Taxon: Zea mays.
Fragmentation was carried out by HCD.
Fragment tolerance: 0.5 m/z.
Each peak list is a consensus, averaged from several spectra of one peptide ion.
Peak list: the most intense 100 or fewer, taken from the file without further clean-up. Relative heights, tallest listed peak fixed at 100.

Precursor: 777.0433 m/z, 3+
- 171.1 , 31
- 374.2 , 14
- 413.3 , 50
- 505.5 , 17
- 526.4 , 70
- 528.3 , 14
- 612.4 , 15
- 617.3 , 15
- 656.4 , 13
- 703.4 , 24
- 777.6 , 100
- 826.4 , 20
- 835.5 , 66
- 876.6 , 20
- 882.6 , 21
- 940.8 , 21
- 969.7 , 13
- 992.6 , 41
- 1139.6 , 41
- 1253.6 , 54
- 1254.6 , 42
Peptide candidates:
1) ESLTQTNSTLN(+0.98)EELELHQNK: 55%
2) ESLTQTN(+0.98)STLNEELELHQNK: 20%
3) ESLTQTNSTLNEELELHQN(+0.98)K: 5%
Ion assignments, assuming the first: 526.4 (y4); 835.5 (y14^2); 413.3 (b4-H2O or y10-H2O^3); 1139.6 (y9); 826.4 (y14-H2O^2)